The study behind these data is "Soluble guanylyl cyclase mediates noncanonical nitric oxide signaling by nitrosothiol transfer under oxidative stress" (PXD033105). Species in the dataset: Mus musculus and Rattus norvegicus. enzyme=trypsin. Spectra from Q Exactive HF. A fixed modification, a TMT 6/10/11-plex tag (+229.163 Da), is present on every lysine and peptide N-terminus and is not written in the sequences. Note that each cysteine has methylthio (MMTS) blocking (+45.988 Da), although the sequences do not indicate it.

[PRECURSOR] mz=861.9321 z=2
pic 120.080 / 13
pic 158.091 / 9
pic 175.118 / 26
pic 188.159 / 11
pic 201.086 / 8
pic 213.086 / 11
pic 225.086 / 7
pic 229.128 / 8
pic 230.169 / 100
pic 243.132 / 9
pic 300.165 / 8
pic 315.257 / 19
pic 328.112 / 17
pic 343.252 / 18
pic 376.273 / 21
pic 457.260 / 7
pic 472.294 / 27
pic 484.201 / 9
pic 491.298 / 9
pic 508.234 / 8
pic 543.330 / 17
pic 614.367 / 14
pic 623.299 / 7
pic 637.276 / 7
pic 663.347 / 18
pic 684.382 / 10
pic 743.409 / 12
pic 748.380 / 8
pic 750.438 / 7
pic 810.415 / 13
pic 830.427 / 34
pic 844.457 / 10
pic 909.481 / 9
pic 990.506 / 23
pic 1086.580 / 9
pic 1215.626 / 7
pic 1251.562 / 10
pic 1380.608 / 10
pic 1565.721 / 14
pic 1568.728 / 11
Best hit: LEAAETLEECALR
Posterior probability: 99%
Mods: only the fixed ones
Theoretical neutral mass: 1721.8531 Da
Mass error: -2.0 ppm
Intensity explained: 51%
Bond coverage: 9 of 12
Observed mass: 1721.850 Da
Matched peaks:
175.118: y1
508.234: y4
637.276: y5
1251.562: y11
1380.608: y12
343.252: b1
472.294: b2
543.330: b3
614.367: b4
743.409: b5
844.457: b6
1086.580: b8
1215.626: b9
158.091: y1-NH3
315.257: a1
230.169: whole tag